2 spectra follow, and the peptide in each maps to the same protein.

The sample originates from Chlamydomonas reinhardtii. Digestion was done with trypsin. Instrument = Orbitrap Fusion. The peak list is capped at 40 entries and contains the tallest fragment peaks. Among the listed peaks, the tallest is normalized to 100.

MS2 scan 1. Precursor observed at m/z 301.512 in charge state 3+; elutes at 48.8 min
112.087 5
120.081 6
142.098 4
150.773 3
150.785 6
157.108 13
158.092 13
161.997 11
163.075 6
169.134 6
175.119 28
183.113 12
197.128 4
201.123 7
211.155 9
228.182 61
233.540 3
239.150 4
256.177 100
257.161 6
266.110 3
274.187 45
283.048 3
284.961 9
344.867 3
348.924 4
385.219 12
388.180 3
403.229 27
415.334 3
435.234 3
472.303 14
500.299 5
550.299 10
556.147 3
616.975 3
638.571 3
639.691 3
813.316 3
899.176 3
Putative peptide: RVPFEVR (confidence 99%)
Peaks accounted for: 175.119 (y1+); 274.187 (y2+); 403.229 (y3+); 550.299 (y4+); 256.177 (b2+); 500.299 (b4+); 157.108 (y1-H2O+); 158.092 (y1-NH3+); 257.161 (y2-NH3+); 385.219 (y3-H2O+); 239.150 (b2-NH3+); 120.081 (b2-NH3++); 228.182 (a2+); 472.303 (a4+); 169.134 (internal VP-CO); 197.128 (internal VP); 112.087 (imm(R-NH3))

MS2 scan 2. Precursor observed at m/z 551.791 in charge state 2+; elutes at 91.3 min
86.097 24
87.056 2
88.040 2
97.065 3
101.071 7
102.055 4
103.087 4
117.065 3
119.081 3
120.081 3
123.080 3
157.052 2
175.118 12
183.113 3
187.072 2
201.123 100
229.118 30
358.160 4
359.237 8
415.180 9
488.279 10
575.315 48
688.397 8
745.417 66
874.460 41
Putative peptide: DLEGISEALR (confidence 99%)
Peaks accounted for: 175.118 (y1+); 359.237 (y3+); 488.279 (y4+); 575.315 (y5+); 688.397 (y6+); 745.417 (y7+); 874.460 (y8+); 229.118 (b2+); 358.160 (b3+); 415.180 (b4+); 88.040 (a1+); 201.123 (a2+); 187.072 (internal EG); 86.097 (imm(L/I)); 102.055 (imm(E))

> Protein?
peptidylprolyl isomerase (CHLRE_03g189800v5, A8IRU6).

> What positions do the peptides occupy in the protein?
DLEGISEALR (104-113), RVPFEVR (299-305).

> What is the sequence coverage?
The protein has 413 residues and they cover 17 of them (4%).